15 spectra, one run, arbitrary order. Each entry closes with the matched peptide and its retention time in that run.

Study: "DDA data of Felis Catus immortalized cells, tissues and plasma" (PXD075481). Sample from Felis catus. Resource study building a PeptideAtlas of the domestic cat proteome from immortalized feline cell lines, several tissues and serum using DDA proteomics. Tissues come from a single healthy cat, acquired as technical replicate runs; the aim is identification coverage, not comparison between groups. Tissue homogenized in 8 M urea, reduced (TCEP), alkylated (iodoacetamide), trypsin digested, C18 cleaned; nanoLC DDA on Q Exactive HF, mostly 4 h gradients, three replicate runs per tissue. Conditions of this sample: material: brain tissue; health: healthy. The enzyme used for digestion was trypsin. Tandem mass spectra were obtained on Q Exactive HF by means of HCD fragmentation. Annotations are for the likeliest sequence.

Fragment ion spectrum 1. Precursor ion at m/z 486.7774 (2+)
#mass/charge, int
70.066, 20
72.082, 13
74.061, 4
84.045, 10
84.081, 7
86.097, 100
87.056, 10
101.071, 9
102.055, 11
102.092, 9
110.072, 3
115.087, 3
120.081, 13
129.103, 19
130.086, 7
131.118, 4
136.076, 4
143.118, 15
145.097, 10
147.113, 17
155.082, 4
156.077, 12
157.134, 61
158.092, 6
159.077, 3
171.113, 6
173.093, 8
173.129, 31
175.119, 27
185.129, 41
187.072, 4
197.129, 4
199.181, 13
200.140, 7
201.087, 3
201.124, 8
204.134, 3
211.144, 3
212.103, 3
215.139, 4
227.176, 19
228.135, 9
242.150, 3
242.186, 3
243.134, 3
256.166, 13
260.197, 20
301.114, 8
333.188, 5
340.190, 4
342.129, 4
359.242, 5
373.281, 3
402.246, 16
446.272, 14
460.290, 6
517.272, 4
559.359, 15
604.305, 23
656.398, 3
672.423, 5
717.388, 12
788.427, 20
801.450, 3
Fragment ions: [(86.097, "L/I immonium"), (157.134, "a2"), (185.129, "b2"), (173.129, "int IS-CO"), (175.119, "y1"), (604.305, "y5"), (788.427, "y7"), (402.246, "y3"), (256.166, "b3"), (717.388, "y6"), (87.056, "N immonium"), (228.135, "int LN"), (201.124, "int IS"), (200.140, "int LN-CO"), (158.092, "y1-NH3"), (517.272, "y4")]
ID: ALAISDLNR (prob. 99%)
Recorded at 170.4 min

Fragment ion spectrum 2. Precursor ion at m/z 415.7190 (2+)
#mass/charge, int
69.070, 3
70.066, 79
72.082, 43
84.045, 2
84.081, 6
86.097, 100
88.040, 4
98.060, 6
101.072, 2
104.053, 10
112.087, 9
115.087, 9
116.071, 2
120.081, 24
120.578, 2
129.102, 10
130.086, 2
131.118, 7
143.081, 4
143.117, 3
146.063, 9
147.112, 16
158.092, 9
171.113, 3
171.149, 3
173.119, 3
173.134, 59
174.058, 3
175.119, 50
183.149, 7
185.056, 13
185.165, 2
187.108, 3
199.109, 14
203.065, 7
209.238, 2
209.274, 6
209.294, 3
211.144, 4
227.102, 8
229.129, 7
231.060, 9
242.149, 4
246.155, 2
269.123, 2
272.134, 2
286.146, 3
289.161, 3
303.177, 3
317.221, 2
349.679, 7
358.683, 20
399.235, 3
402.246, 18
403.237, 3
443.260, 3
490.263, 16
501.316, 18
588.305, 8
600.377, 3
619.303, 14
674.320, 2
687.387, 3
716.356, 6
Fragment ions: [(86.097, "L/I immonium"), (175.119, "y1"), (72.082, "V immonium"), (501.316, "y4"), (402.246, "y3"), (231.060, "b2"), (158.092, "y1-NH3"), (112.087, "R-NH3 immonium"), (203.065, "a2"), (88.040, "a1"), (600.377, "y5"), (289.161, "y2"), (272.134, "y2-NH3")]
ID: DDVVLNR (prob. 99%)
Recorded at 102.8 min

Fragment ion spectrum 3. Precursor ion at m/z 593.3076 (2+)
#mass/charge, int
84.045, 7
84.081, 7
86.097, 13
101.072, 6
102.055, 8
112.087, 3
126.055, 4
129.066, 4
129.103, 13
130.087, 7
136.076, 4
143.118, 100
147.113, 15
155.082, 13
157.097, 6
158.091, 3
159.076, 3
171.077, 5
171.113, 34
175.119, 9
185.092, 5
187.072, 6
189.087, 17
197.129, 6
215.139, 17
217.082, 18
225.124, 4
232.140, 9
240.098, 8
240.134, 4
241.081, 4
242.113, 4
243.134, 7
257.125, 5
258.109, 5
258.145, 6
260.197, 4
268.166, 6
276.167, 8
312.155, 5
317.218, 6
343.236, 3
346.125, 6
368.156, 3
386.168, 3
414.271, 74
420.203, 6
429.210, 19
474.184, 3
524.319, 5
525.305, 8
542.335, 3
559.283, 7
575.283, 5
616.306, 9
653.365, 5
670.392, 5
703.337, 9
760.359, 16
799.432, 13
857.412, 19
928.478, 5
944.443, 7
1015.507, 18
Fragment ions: [(143.118, "a2"), (414.271, "y4"), (171.113, "b2"), (217.082, "int SE"), (1015.507, "y9"), (189.087, "int SE-CO"), (147.113, "y1"), (155.082, "int PG"), (129.103, "y1-H2O"), (86.097, "L/I immonium"), (799.432, "y7"), (102.055, "E immonium"), (525.305, "y5-NH3"), (240.098, "int EQ-H2O"), (84.081, "K-NH3 immonium"), (130.087, "y1-NH3"), (84.045, "E-H2O immonium"), (268.166, "int PGL"), (317.218, "y3"), (258.145, "b3"), (101.072, "Q immonium"), (346.125, "int SEE"), (258.109, "int EQ"), (670.392, "y6"), (257.125, "int QQ"), (653.365, "y6-NH3"), (928.478, "y8"), (240.134, "b3-H2O"), (260.197, "y2"), (368.156, "int EQQ-H2O"), (542.335, "y5"), (474.184, "int SEEQ"), (386.168, "int EQQ")]
ID: AVSEEQQPGLK (prob. 99%)
Recorded at 11.7 min

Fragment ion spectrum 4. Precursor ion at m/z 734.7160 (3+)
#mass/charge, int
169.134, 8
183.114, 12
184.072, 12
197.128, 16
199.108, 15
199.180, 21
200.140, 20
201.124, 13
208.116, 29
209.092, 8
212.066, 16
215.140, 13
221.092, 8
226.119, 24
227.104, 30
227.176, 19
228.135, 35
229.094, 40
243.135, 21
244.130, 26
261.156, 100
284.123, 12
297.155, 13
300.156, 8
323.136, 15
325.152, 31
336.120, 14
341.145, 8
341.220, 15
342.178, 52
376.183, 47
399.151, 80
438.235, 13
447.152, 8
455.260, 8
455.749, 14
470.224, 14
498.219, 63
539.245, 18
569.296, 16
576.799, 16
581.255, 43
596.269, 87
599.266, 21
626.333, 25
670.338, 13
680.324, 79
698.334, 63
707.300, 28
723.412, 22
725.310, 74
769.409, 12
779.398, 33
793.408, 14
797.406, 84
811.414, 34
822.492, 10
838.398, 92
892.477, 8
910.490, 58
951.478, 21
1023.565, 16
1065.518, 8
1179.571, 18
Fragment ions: [(261.156, "y2"), (838.398, "y7"), (596.269, "y5"), (797.406, "b8"), (399.151, "int PEGD"), (680.324, "b7-H2O"), (725.310, "y6"), (498.219, "b5"), (698.334, "b7"), (910.490, "b9"), (342.178, "int LNN"), (376.183, "y3"), (229.094, "int NN"), (228.135, "int LN"), (779.398, "b8-H2O"), (227.104, "int PE"), (707.300, "y6-H2O"), (244.130, "y2-NH3"), (199.180, "int IL-CO"), (599.266, "int PEGDVT"), (243.135, "int LE"), (951.478, "y8"), (200.140, "int LN-CO"), (227.176, "int IL"), (1179.571, "y10"), (539.245, "y4"), (197.128, "b2"), (1023.565, "b10"), (199.108, "int PE-CO"), (341.220, "int ILN"), (336.120, "int GYD"), (470.224, "a5"), (670.338, "a7"), (201.124, "int VT"), (215.140, "int LE-CO"), (769.409, "a8"), (284.123, "int PEG"), (183.114, "int VT-H2O"), (221.092, "int GY"), (455.260, "int ILNN"), (300.156, "int LEG"), (209.092, "int PE-H2O"), (892.477, "b9-H2O"), (1065.518, "y9"), (169.134, "a2")]
ID: VPEGDVTVILNNLLEGYDNK (prob. 95%)
Recorded at 208.3 min

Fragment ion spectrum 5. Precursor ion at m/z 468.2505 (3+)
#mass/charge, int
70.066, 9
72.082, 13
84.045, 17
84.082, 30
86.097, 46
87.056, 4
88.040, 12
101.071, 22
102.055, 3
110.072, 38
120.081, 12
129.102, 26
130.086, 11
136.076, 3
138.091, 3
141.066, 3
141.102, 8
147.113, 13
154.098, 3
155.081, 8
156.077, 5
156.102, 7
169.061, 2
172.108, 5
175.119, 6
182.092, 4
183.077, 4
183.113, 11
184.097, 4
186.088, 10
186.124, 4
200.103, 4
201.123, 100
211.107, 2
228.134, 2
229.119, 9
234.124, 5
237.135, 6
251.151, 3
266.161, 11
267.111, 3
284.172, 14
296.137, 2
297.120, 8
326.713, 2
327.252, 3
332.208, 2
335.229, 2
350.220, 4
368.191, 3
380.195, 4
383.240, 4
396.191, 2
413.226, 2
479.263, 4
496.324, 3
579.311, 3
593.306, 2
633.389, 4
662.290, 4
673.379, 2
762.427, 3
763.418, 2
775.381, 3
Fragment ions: [(201.123, "a2"), (86.097, "L/I immonium"), (110.072, "H immonium"), (84.082, "K-NH3 immonium"), (129.102, "y1-H2O"), (101.071, "Q immonium"), (84.045, "E-H2O immonium"), (284.172, "y2"), (72.082, "V immonium"), (147.113, "y1"), (88.040, "a1"), (266.161, "y2-H2O"), (130.086, "y1-NH3"), (186.088, "int AN"), (229.119, "b2"), (237.135, "int VH"), (172.108, "int QA-CO"), (383.240, "y3"), (350.220, "int HLV"), (87.056, "N immonium"), (633.389, "y5"), (200.103, "int QA"), (479.263, "y8-H2O^2"), (380.195, "int EHL"), (496.324, "y4"), (762.427, "y6"), (251.151, "int HL"), (102.055, "E immonium"), (267.111, "int EH"), (579.311, "y10-NH3^2"), (211.107, "b2-H2O")]
ID: DLQANVEHLVHK (prob. 99%)
Recorded at 195.7 min

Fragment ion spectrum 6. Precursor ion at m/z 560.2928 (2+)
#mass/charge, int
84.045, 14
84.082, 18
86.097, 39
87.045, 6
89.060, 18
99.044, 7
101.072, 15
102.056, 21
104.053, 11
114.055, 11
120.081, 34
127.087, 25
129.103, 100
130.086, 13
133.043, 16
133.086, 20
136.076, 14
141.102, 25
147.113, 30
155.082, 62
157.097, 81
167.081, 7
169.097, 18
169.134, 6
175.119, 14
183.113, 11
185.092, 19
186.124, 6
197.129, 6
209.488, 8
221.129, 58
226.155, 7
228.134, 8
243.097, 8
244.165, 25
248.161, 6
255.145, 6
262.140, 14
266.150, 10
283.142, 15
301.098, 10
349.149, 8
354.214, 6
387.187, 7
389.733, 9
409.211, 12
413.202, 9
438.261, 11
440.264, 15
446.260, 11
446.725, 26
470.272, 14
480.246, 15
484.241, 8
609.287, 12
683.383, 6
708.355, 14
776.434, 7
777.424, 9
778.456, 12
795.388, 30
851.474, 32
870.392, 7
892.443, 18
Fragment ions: [(129.103, "a2"), (157.097, "b2"), (120.081, "F immonium"), (147.113, "y1"), (795.388, "y7"), (446.725, "y8^2"), (102.056, "E immonium"), (892.443, "y8"), (84.082, "K-NH3 immonium"), (480.246, "y4"), (708.355, "y6"), (262.140, "y2"), (84.045, "E-H2O immonium"), (130.086, "y1-NH3"), (409.211, "y3"), (609.287, "y5"), (413.202, "int PSVE"), (228.134, "b3"), (484.241, "int PSVEA"), (387.187, "int SVEA")]
ID: GVAPSVEAFDK (prob. 99%)
Recorded at 44.3 min

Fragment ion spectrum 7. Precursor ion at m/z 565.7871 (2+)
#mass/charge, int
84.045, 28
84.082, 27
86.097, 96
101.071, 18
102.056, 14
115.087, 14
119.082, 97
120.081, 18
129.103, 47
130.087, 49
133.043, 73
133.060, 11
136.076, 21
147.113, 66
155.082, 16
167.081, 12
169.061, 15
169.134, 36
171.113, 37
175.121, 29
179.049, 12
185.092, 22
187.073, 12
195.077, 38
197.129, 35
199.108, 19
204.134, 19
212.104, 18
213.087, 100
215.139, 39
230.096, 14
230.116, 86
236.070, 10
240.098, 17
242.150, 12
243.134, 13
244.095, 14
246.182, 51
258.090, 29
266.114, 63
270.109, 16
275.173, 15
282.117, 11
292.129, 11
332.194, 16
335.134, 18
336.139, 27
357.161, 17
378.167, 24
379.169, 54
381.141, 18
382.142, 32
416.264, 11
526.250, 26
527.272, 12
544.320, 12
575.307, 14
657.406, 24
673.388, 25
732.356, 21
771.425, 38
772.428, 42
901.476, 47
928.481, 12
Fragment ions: [(213.087, "b2-NH3"), (86.097, "L/I immonium"), (230.116, "b2"), (901.476, "y7"), (772.428, "y6"), (175.121, "y1"), (84.045, "E-H2O immonium"), (657.406, "y5"), (212.104, "b2-H2O"), (101.071, "Q immonium"), (102.056, "E immonium"), (544.320, "y4"), (416.264, "y3")]
ID: TQEDLQQLR (prob. 90%)
Recorded at 23.1 min

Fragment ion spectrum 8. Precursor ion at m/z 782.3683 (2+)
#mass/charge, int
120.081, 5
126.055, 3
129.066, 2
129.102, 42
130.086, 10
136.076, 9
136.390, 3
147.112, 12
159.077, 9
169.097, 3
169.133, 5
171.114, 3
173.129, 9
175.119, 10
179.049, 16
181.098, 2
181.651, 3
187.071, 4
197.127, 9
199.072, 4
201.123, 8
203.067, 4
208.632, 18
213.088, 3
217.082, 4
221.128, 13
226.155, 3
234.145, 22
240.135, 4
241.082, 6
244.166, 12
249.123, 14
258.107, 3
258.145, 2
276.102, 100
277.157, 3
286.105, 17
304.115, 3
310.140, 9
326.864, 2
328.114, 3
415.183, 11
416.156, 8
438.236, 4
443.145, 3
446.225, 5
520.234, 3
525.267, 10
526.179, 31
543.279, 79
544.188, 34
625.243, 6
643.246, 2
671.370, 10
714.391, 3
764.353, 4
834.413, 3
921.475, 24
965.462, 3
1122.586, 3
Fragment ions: [(543.279, "y5"), (129.102, "y1-H2O"), (544.188, "b5"), (526.179, "b5-H2O"), (921.475, "y8"), (234.145, "y2"), (286.105, "int SDT-H2O"), (147.112, "y1"), (525.267, "y5-H2O"), (671.370, "y6"), (130.086, "y1-NH3"), (310.140, "int PPD"), (136.076, "Y immonium"), (173.129, "int TV-CO"), (201.123, "int TV"), (241.082, "b2"), (625.243, "b6-H2O"), (446.225, "y4"), (203.067, "int SD"), (199.072, "int ES-H2O"), (217.082, "int ES"), (438.236, "int KPPD"), (443.145, "b4"), (328.114, "b3"), (304.115, "int SDT"), (213.088, "a2"), (226.155, "int KP")]
ID: (pyro)-QESDTVSYKPPDSK (prob. 99%)
Recorded at 26.3 min

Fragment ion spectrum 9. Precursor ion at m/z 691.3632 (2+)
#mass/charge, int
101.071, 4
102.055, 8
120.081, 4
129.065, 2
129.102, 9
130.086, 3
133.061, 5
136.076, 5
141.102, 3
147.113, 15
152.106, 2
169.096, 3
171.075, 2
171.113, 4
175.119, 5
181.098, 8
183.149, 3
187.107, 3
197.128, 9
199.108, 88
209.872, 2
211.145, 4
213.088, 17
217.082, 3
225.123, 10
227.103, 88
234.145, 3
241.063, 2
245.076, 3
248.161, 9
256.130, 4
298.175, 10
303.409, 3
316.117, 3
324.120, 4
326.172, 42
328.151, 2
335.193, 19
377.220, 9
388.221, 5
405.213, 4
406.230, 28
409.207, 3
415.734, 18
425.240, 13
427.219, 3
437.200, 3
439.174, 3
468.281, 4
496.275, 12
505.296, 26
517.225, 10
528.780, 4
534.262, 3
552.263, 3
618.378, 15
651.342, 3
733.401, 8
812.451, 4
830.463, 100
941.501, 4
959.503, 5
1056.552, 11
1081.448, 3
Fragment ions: [(830.463, "y8"), (199.108, "int TP"), (227.103, "int PE"), (326.172, "b3"), (406.230, "y4"), (505.296, "y5"), (335.193, "y3"), (415.734, "y8^2"), (213.088, "int PD"), (618.378, "y6"), (147.113, "y1"), (425.240, "int PDIV"), (496.275, "int PDIVA"), (1056.552, "y10"), (298.175, "a3"), (225.123, "b2"), (129.102, "y1-H2O"), (248.161, "y2"), (197.128, "a2"), (102.055, "E immonium"), (733.401, "y7"), (181.098, "int TP-H2O"), (959.503, "y9"), (388.221, "y4-H2O"), (528.780, "y10^2"), (812.451, "y8-H2O"), (405.213, "b4-H2O"), (941.501, "y9-H2O"), (101.071, "Q immonium"), (171.113, "int VA"), (552.263, "b5"), (534.262, "b5-H2O"), (130.086, "y1-NH3"), (328.151, "int TPE")]
ID: (pyro)-QLTPEPDIVASTK (prob. 99%)
Recorded at 87.9 min

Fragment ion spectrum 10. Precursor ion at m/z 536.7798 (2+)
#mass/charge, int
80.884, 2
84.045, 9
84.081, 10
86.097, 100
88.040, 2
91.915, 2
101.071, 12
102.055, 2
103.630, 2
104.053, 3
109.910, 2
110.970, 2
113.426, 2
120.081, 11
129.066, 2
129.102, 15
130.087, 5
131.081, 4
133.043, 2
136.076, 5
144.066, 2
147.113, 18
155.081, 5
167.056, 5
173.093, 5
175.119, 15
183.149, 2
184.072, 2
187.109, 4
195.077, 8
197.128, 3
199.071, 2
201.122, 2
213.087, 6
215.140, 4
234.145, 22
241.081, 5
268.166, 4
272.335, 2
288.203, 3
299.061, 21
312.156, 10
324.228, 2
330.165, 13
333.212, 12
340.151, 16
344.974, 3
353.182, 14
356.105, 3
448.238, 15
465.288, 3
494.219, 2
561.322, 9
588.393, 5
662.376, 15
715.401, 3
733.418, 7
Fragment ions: [(86.097, "L/I immonium"), (234.145, "y2"), (147.113, "y1"), (340.151, "b3"), (129.102, "y1-H2O"), (662.376, "y6"), (448.238, "y4"), (330.165, "int TLD"), (333.212, "y3"), (101.071, "Q immonium"), (312.156, "a3"), (84.081, "K-NH3 immonium"), (561.322, "y5"), (84.045, "a1"), (733.418, "y7"), (130.087, "y1-NH3"), (155.081, "int AT-H2O"), (173.093, "int AT"), (215.140, "int TL"), (187.109, "int VS"), (715.401, "y7-H2O"), (197.128, "int TL-H2O"), (494.219, "b5-H2O"), (88.040, "D immonium"), (199.071, "a2")]
ID: (pyro)-QDLATLDVSK (prob. 99%)
Recorded at 85.0 min

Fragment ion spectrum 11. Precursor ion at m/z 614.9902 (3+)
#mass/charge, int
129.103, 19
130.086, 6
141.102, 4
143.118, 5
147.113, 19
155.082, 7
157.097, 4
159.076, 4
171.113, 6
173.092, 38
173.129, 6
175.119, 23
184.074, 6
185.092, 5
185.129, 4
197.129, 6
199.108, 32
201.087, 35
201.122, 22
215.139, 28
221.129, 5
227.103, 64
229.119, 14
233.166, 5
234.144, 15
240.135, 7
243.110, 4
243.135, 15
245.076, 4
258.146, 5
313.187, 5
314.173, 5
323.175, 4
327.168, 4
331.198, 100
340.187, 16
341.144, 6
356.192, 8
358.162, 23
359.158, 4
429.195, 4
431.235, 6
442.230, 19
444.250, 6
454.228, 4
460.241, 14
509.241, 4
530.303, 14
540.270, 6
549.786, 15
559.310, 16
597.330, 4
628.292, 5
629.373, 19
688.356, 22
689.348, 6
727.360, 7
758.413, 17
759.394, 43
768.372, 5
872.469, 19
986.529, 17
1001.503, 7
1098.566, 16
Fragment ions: [(331.198, "y3"), (227.103, "int PE"), (759.394, "y7"), (173.092, "a2"), (201.087, "b2"), (199.108, "int PE-CO"), (215.139, "int EI-CO"), (358.162, "int EVE"), (688.356, "y6"), (201.122, "int LS"), (442.230, "y4-H2O"), (129.103, "y1-H2O"), (147.113, "y1"), (872.469, "y8"), (559.310, "y5"), (1098.566, "y10"), (340.187, "int PEI"), (234.144, "y2"), (243.135, "int EI"), (549.786, "y10^2"), (460.241, "y4"), (229.119, "int EV"), (1001.503, "y9"), (727.360, "b8-H2O"), (240.135, "int GLS-H2O"), (540.270, "int PEIAE"), (173.129, "int LS-CO"), (171.113, "int GL"), (130.086, "y1-NH3"), (197.129, "int VP"), (341.144, "b4-H2O"), (258.146, "int GLS"), (143.118, "int GL-CO"), (314.173, "y3-NH3"), (628.292, "b7-H2O"), (185.092, "int PS"), (313.187, "y3-H2O"), (359.158, "b4"), (185.129, "int IA"), (159.076, "int TG"), (454.228, "b5-H2O"), (157.097, "y3-H2O^2")]
ID: AETGLSSVPEIAEVEPSK (prob. 99%)
Recorded at 163.4 min

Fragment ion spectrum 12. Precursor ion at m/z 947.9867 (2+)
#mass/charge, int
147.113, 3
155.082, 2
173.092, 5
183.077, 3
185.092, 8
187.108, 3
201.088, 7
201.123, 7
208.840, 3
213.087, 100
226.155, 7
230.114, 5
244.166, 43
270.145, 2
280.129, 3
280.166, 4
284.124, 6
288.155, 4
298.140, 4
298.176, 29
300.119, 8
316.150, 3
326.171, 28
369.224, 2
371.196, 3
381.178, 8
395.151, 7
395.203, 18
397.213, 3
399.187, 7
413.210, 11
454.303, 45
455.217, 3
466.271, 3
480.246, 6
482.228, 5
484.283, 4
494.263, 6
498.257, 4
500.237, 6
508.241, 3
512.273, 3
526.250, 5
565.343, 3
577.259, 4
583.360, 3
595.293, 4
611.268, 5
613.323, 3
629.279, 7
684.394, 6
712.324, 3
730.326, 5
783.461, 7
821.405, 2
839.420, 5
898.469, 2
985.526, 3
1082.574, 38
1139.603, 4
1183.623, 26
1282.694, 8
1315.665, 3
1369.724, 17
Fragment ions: [(213.087, "int PD"), (454.303, "y4"), (244.166, "y2"), (1082.574, "y10"), (298.176, "int VTP"), (326.171, "int PDI"), (1183.623, "y11"), (1369.724, "y13"), (1282.694, "y12"), (185.092, "int PS"), (300.119, "int PSD"), (399.187, "int PSDV"), (226.155, "y2-H2O"), (201.123, "int IS"), (201.088, "b2"), (629.279, "int PSDVTE"), (783.461, "y7"), (500.237, "int PSDVT"), (284.124, "int APD"), (684.394, "y6"), (173.092, "a2"), (526.250, "b5"), (288.155, "int SVT"), (298.140, "b3"), (280.166, "int VTP-H2O"), (498.257, "a5"), (147.113, "y1"), (508.241, "b5-H2O"), (280.129, "b3-H2O"), (187.108, "int SV"), (316.150, "int DIS"), (512.273, "int PDISV"), (985.526, "y9"), (613.323, "int PDISVT"), (183.077, "b2-H2O"), (270.145, "a3")]
ID: EAPDISVTPSDVTEPLPK (prob. 99%)
Recorded at 155.5 min

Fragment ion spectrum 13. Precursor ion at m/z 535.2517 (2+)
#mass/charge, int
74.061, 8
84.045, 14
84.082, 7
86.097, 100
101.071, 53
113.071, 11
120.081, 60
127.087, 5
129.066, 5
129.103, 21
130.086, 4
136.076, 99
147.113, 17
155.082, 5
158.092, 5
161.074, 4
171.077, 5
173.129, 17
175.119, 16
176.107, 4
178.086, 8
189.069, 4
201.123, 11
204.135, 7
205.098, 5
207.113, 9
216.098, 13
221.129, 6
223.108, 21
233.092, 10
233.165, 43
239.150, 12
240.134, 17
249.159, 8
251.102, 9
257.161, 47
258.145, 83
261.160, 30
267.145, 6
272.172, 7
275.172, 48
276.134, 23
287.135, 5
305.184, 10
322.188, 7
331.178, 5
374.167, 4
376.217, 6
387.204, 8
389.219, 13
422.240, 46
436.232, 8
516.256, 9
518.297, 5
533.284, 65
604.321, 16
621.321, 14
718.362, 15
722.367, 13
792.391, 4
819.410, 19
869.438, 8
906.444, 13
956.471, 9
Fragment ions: [(136.076, "Y immonium"), (533.284, "y5"), (120.081, "F immonium"), (223.108, "a2"), (819.410, "y8"), (604.321, "y6"), (175.119, "y1"), (718.362, "y7"), (906.444, "y9"), (233.092, "b2-H2O"), (516.256, "y5-NH3"), (251.102, "b2"), (74.061, "T immonium"), (436.232, "y4"), (322.188, "y2"), (267.145, "y5^2"), (287.135, "int TNA"), (158.092, "y1-NH3"), (374.167, "int STNA")]
ID: YSTNAPGGFR (prob. 99%)
Likely interfering peptide: ISFTGSTATGK [z=2] - y1 147.113, b2 201.123, y2 204.135, y3 305.184, y4 376.217, y7 621.321, y8 722.367, y9 869.438, y10 956.471
Recorded at 140.3 min

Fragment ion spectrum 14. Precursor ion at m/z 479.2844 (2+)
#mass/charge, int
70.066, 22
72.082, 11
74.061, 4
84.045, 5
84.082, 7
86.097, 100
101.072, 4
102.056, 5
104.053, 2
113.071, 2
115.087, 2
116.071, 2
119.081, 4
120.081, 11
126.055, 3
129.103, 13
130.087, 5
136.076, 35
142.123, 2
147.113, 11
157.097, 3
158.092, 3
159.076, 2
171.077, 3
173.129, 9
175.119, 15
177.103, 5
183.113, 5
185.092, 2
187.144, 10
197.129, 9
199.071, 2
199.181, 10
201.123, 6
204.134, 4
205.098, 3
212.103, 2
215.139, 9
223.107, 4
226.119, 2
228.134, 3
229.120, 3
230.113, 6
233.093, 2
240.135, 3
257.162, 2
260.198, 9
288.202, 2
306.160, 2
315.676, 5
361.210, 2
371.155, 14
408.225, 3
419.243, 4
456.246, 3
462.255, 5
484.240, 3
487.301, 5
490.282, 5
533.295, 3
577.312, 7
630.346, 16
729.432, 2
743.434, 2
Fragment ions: [(86.097, "L/I immonium"), (70.066, "P immonium"), (630.346, "y6"), (371.155, "int PSAD"), (129.103, "y1-H2O"), (147.113, "y1"), (187.144, "a2"), (197.129, "b2-H2O"), (215.139, "b2"), (260.198, "y2"), (84.082, "K-NH3 immonium"), (201.123, "int DL-CO"), (315.676, "y6^2"), (130.087, "y1-NH3"), (74.061, "T immonium"), (229.120, "int DL"), (484.240, "int PSADL"), (533.295, "y5"), (157.097, "int PS-CO"), (743.434, "y7"), (185.092, "int PS"), (159.076, "int SA")]
ID: LTIPSADLK (prob. 98%)
Recorded at 168.1 min

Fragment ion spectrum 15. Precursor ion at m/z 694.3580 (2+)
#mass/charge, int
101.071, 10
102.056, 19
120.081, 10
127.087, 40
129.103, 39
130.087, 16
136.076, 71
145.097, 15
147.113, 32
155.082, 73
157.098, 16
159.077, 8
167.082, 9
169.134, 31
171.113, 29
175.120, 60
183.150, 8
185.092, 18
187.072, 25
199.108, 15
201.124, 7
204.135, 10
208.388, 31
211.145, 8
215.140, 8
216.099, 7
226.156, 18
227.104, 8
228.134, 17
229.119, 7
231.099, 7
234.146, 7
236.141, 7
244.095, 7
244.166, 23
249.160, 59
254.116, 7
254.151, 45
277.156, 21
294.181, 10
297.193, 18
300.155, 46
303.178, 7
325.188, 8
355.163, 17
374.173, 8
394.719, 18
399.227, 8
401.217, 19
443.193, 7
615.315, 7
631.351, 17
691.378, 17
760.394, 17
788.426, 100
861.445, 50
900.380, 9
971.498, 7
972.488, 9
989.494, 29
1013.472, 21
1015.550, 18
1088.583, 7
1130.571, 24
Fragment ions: [(175.120, "y1"), (861.445, "y8"), (300.155, "b3"), (989.494, "y9"), (171.113, "b2"), (102.056, "E immonium"), (760.394, "y7"), (631.351, "y6"), (101.071, "Q immonium"), (972.488, "y9-NH3"), (399.227, "b4"), (1088.583, "y10"), (971.498, "y9-H2O"), (216.099, "int SAG"), (303.178, "y2")]
ID: LGEVQTESAGIQR (prob. 99%)
Recorded at 25.3 min